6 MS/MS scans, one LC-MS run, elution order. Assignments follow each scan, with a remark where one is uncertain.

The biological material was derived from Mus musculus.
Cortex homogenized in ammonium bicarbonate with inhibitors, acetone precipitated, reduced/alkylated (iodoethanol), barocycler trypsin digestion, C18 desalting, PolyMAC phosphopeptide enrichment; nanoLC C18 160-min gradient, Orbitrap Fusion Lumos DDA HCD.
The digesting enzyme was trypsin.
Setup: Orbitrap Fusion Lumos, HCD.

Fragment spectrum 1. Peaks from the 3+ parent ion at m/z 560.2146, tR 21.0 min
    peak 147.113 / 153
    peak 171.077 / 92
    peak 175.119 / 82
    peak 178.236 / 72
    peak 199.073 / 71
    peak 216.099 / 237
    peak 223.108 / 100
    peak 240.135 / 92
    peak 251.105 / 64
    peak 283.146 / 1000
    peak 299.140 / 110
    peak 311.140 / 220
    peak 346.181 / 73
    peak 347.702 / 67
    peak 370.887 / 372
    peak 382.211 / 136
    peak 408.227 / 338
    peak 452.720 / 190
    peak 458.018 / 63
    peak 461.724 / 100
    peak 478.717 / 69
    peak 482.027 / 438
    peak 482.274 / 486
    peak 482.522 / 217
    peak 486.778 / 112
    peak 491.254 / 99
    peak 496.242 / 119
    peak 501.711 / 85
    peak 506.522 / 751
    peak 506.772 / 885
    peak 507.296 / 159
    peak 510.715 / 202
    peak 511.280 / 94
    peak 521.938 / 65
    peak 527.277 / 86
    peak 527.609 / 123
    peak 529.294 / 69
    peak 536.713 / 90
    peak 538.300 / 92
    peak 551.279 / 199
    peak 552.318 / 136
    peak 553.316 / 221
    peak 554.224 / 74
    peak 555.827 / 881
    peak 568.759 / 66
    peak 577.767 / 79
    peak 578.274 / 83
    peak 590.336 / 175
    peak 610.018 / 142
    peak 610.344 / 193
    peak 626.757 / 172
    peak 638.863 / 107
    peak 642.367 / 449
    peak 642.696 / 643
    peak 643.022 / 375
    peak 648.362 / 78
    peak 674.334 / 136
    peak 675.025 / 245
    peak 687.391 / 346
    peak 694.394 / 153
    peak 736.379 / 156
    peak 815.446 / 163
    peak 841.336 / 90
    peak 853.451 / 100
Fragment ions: 147.113 is y(1)+ +K, 553.316 is y(5)+, 311.140 is b(2)+ +FY, 510.715 is y(10)-H3PO4++, 554.224 is y(11)-H3PO4++, 283.146 is a(2)+
Proposed sequence: FYYSS[+79.9663]GSSS[+79.9663]PTHAK
Assignment confidence: doubtful, 25%
Next best: FYYSSGS[+79.9663]SS[+79.9663]PTHAK - doubtful, 15%; FYYSSGSS[+79.9663]S[+79.9663]PTHAK - doubtful, 15%; FYYSS[+79.9663]GS[+79.9663]SSPTHAK - doubtful, 10%
Too few site-determining ions to place the modification firmly.

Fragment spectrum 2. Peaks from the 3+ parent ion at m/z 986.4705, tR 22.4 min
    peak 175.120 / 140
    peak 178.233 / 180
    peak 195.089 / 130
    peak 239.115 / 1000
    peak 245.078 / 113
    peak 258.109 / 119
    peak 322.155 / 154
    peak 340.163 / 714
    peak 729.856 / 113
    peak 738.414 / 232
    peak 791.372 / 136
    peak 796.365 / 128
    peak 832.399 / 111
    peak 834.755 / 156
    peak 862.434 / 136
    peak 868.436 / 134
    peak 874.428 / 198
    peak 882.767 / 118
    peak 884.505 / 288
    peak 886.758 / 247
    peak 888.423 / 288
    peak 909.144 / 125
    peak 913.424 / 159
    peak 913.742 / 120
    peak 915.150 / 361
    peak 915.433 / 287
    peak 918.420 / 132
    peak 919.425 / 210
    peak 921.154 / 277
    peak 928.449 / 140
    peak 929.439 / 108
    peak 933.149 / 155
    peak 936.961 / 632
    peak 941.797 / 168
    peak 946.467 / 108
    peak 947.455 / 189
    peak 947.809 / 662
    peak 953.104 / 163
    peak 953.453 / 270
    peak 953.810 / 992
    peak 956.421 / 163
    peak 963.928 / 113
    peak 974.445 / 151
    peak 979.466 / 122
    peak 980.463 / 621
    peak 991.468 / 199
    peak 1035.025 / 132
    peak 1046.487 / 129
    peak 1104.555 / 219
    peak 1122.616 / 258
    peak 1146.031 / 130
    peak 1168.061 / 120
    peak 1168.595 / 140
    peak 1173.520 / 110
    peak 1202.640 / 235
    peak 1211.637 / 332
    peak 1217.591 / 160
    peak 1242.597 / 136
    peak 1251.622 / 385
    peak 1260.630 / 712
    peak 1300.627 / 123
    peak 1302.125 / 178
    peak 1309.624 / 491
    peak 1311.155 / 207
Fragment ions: 884.505 is y(8)+, 1122.616 is y(10)+ +HT, 738.414 is y(13)++ +PQK, 1035.025 is y(18)++, 1217.591 is y(21)++ +PTS[+79.9663], 1309.624 is y(23)++ +PS, 239.115 is b(2)+ +TH, 340.163 is b(3)+ +T, 1168.595 is y(21)-H3PO4++, 1260.630 is y(23)-H3PO4++, 1300.627 is y(23)-H2O++, 1311.155 is y(24)-H3PO4++, 322.155 is b(3)-H2O+, 791.372 is b(8)-H3PO4+, 888.423 is b(9)-H3PO4+, 953.810 is precursor-H3PO4+++, 980.463 is precursor-H2O+++
Proposed sequence: THTPSPTS[+79.9663]PKSNS[+79.9663]PQKHTPVLELEGK
Assignment confidence: tentative, 55%
Next best: THTPSPTS[+79.9663]PKS[+79.9663]NSPQKHTPVLELEGK - doubtful, 20%; THTPS[+79.9663]PTSPKSNS[+79.9663]PQKHTPVLELEGK - doubtful, 10%; THTPSPT[+79.9663]SPKSNS[+79.9663]PQKHTPVLELEGK - doubtful, 5%
Too few site-determining ions to place the modification firmly.
Species: Mus musculus

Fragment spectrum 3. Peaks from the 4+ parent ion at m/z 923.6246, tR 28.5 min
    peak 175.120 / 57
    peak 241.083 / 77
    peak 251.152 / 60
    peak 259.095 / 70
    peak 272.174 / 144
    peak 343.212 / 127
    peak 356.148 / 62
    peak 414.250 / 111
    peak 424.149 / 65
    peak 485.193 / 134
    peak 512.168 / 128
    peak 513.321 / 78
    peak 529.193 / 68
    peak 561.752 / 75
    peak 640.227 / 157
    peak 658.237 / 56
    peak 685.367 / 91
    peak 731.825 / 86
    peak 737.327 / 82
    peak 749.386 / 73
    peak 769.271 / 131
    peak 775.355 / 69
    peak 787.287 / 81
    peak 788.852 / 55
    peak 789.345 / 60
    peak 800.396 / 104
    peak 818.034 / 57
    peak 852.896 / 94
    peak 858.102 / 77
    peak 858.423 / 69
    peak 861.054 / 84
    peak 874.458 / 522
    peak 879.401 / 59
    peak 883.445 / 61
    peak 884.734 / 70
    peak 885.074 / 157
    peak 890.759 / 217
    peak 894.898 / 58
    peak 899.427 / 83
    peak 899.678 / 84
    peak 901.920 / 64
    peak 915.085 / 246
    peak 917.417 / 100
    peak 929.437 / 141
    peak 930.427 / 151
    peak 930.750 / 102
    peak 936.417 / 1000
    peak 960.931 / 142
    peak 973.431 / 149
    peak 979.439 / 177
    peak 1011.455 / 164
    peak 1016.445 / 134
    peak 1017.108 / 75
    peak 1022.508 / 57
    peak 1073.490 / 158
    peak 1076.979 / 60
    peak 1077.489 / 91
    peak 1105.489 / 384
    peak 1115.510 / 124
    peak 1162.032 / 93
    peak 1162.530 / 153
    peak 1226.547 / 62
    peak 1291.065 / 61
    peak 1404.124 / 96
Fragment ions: 175.120 is y(1)+ +R, 561.752 is y(8)++, 731.825 is y(11)++ +PQD, 788.852 is y(12)++ +N, 852.896 is y(13)++ +K, 917.417 is y(14)++ +E, 960.931 is y(15)++ +S, 1011.455 is y(16)++ +T, 1076.979 is y(17)++ +M, 1105.489 is y(18)++ +G, 737.327 is y(18)+++, 1162.032 is y(19)++ +I, 1226.547 is y(20)++ +E, 818.034 is y(20)+++, 1291.065 is y(21)++ +E, 861.054 is y(21)+++, 1404.124 is y(23)++ +PE, 936.417 is y(23)+++, 979.439 is y(24)+++ +E, 1073.490 is y(18)-CH4SO++, 658.237 is b(6)-H3PO4+, 787.287 is b(7)-H3PO4+, 356.148 is int. EPE, 485.193 is int. EPEE, 1077.489 is y(17)++ 13C, 1162.530 is y(19)++ 13C
Proposed sequence: ES[+79.9663]ESDQEPEEEIGMTSEKNPQDEQERM[+15.9949]EER
Assignment confidence: tentative, 55%
Next best: ESES[+79.9663]DQEPEEEIGMTSEKNPQDEQERM[+15.9949]EER - tentative, 45%
Too few site-determining ions to place the modification firmly.
Species: Mus musculus

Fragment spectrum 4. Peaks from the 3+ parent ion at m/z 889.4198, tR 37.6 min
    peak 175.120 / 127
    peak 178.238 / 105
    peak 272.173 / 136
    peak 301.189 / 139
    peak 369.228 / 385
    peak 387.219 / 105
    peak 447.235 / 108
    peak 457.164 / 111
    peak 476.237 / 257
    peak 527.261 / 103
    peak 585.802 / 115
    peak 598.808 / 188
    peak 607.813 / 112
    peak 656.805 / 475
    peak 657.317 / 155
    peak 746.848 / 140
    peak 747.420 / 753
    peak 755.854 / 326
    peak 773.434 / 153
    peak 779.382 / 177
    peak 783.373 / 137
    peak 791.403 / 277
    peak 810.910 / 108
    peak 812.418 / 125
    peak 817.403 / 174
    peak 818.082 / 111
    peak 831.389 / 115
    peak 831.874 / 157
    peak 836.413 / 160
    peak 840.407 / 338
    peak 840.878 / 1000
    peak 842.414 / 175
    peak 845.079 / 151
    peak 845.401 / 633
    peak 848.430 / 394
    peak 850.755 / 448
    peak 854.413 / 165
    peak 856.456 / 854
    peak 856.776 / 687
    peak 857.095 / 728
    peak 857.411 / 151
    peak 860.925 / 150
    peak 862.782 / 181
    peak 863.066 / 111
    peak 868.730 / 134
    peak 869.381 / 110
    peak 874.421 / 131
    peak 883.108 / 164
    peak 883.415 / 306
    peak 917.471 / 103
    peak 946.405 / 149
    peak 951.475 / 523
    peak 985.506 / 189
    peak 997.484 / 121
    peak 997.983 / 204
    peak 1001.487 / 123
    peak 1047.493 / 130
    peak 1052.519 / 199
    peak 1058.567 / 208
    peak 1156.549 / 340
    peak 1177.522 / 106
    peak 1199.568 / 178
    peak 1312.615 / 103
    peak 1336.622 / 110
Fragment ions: 175.120 is y(1)+ +R, 447.235 is y(4)+ +GNT, 773.434 is y(7)+ +PTK, 387.219 is y(7)++, 656.805 is y(12)++, 755.854 is y(14)++ +PT, 860.925 is y(16)++ +PL, 917.471 is y(17)++ +L, 946.405 is b(8)+, 1156.549 is b(10)+ +PL, 607.813 is y(12)-H3PO4++, 746.848 is y(14)-H2O++, 848.430 is b(8)-H3PO4+, 1058.567 is b(10)-H3PO4+, 997.484 is b(19)-H3PO4++, 883.415 is precursor-H2O+++, 997.983 is b(19)-H3PO4++ 13C
Proposed sequence: ALEQS[+79.9663]HSLPLPTPSSTS[+79.9663]PTKGNTR
Assignment confidence: doubtful, 35%
Next best: ALEQSHS[+79.9663]LPLPTPSSTS[+79.9663]PTKGNTR - doubtful, 15%; ALEQS[+79.9663]HSLPLPTPSS[+79.9663]TSPTKGNTR - doubtful, 10%; ALEQS[+79.9663]HSLPLPTPS[+79.9663]STSPTKGNTR - doubtful, 10%
Too few site-determining ions to place the modification firmly.

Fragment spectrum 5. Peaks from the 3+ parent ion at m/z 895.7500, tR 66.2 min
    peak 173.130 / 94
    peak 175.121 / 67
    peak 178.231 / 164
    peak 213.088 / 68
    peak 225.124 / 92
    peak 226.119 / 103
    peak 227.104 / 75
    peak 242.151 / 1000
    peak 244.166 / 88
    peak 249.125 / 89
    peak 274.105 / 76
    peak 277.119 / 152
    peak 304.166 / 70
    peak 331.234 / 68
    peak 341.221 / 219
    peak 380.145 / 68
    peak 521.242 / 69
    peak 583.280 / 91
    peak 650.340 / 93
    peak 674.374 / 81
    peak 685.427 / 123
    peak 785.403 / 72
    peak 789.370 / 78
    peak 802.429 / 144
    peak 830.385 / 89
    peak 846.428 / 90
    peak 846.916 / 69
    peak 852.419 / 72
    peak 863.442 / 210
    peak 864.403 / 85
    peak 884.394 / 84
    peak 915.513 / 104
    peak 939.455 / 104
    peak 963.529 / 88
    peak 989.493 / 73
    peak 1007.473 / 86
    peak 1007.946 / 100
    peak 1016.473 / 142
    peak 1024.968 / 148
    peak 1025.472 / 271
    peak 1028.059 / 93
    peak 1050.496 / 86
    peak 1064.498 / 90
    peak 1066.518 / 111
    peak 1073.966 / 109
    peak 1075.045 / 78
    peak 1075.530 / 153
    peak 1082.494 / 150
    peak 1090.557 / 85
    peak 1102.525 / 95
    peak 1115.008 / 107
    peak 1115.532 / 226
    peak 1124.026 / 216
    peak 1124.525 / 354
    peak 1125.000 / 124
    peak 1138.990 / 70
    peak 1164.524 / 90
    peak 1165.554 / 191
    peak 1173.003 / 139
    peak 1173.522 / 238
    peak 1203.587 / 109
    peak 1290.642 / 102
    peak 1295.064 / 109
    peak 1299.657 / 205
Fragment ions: 685.427 is y(6)+, 852.419 is y(7)+ +S[+79.9663], 939.455 is y(8)+ +S, 1165.554 is y(10)+ +PE, 583.280 is y(10)++, 1073.966 is y(18)++, 1173.003 is y(20)++ +PT, 242.151 is b(2)+ +LQ, 341.221 is b(3)+ +V, 1050.496 is y(9)-H2O+, 1024.968 is y(18)-H3PO4++, 1124.026 is y(20)-H3PO4++, 225.124 is b(2)-NH3+, 1007.473 is b(9)-H2O+, 1025.472 is y(18)-H3PO4++ 13C, 1124.525 is y(20)-H3PO4++ 13C
Proposed sequence: LQVPTPEEMSNLT[+79.9663]PESS[+79.9663]PELAKK
Assignment confidence: leaning, 70%
Next best: LQVPTPEEMS[+79.9663]NLTPESS[+79.9663]PELAKK - doubtful, 15%
Too few site-determining ions to place the modification firmly.
Species: Mus musculus

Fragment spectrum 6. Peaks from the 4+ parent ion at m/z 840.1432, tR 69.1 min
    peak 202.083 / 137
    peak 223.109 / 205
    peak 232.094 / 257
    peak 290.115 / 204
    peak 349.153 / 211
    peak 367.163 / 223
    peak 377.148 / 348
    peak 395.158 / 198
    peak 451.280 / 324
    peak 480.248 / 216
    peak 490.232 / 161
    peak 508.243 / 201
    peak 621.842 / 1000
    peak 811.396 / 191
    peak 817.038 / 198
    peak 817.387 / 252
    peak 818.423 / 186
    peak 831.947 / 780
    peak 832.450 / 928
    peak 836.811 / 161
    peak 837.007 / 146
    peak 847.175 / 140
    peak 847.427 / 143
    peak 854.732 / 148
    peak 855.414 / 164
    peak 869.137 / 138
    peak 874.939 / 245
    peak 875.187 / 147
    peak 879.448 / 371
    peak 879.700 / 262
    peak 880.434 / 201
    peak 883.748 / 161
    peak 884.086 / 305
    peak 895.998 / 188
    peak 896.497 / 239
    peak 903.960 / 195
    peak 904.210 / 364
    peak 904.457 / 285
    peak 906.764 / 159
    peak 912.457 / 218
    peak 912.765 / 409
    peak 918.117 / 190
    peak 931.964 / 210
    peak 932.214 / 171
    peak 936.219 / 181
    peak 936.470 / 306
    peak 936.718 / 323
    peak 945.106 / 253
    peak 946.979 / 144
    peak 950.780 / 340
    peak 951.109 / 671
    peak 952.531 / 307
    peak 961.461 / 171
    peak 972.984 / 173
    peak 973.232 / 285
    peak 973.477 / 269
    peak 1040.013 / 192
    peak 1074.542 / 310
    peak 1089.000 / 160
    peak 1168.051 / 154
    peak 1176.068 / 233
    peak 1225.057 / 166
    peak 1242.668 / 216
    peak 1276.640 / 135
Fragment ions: 451.280 is y(7)++, 1242.668 is y(10)+ +PED, 621.842 is y(10)++, 912.457 is y(15)++, 1089.000 is y(17)++ +WS[+79.9663], 1168.051 is y(19)++ +SA, 1225.057 is y(20)++ +N, 817.038 is y(20)+++, 854.732 is y(21)+++ +I, 883.748 is y(22)+++ +S, 912.765 is y(23)+++ +S, 950.780 is y(24)+++ +N, 232.094 is b(3)+ +SGS, 395.158 is b(4)+ +Y, 508.243 is b(5)+ +L, 903.960 is y(15)-NH3++, 946.979 is y(16)-H3PO4++, 1040.013 is y(17)-H3PO4++, 1176.068 is y(20)-H3PO4++, 377.148 is b(4)-H2O+, 490.232 is b(5)-H2O+, 367.163 is a(4)+, 480.248 is a(5)+, 884.086 is y(22)+++ 13C, 904.457 is y(15)-NH3++ 13C, 951.109 is y(24)+++ 13C
Proposed sequence: SGSYLNSSINSAWS[+79.9663]EHSLDPEDIRDELKK
Assignment confidence: leaning, 65%
Next best: SGSYLNSSINSAWSEHS[+79.9663]LDPEDIRDELKK - doubtful, 20%
Too few site-determining ions to place the modification firmly.
Species: Mus musculus